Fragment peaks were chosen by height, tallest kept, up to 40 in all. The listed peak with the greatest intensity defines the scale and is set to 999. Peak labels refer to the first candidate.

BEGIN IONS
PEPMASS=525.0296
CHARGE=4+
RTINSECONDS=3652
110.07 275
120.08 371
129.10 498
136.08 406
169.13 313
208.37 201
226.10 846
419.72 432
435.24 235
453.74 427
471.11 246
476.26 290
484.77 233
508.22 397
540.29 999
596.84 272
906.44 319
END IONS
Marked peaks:
110.07,Imm-H
136.08,Imm-Y
419.72,b7^2
435.24,y3
476.26,b8^2
540.29,b9^2
596.84,b10^2
Likeliest peptide: HRLGPNYLQIPVNC(+57.02)PYR 0.90
Modifications: carbamidomethylation on C14 | Chemical formula: C94H145N29O24S | Calculated mass: 2096.0738 Da | Mass error: +7.4 ppm | Order taken from the database: H1-Y7, P11-C14, P15-R17

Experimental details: Species in the dataset: Anolis carolinensis and Pogona vitticeps. Tissue lysed in urea/thiourea/CHAPSO/DTT at 70 °C, homogenized, reduced, alkylated, SP3 bead cleanup, trypsin/LysC digestion, SPE; nano-LC Ultimate 3000 with Orbitrap Exploris 480 and FAIMS. The sample: material: back skin. Digestion protease: trypsin. Instrument and fragmentation method: Orbitrap Exploris 480, HCD.